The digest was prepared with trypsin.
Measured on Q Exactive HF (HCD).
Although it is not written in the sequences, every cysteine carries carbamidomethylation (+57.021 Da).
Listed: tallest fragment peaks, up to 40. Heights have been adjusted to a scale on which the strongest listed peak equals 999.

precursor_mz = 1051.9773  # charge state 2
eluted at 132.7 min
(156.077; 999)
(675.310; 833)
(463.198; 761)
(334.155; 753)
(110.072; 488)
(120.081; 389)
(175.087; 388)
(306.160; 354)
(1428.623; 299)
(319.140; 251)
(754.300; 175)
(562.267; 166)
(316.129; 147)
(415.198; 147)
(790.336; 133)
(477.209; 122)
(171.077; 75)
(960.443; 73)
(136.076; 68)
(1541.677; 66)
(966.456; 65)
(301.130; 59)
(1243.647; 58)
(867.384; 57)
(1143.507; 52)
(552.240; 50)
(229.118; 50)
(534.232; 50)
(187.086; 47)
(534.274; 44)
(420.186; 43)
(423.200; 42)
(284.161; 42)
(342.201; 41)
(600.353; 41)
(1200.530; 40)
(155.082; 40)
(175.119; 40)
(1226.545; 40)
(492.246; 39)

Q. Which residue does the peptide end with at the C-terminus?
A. Histidine, i.e. H.

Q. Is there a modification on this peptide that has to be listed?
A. No modification to report.

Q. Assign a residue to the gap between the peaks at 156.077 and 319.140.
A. They sit 163.063 apart, and that matches tyrosine (Y) (residue mass 163.063).

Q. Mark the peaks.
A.
mz,ion
156.08,y1
319.14,y2
420.19,y3
477.21,y4
675.31,y6
790.34,y7
960.44,y9
1226.55,y11
1541.68,y14
334.16,b2
463.20,b3
562.27,b4
1143.51,b9
1200.53,b10
301.13,y2-18
306.16,a2
534.27,a4
229.12,internal EV
316.13,internal WE
342.20,internal EVI
415.20,internal WEV
423.20,internal HGID
110.07,H immonium
120.08,F immonium
136.08,Y immonium

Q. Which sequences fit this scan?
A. FWEVISDEHGIDPTGTYH
Est. probability: 99%
Alternatives: none close

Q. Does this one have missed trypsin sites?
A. Zero.

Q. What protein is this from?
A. Tubulin beta-4A chain (TUBB4A, P04350), residues 20 to 37; it is shared, with other genes numbering 2.

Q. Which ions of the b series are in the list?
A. b2, b3, b4, b9 and b10.

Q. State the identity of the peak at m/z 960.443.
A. The ion y9 gives the peak at m/z 960.443; it corresponds to the last 9 residues (GIDPTGTYH), charge 1+.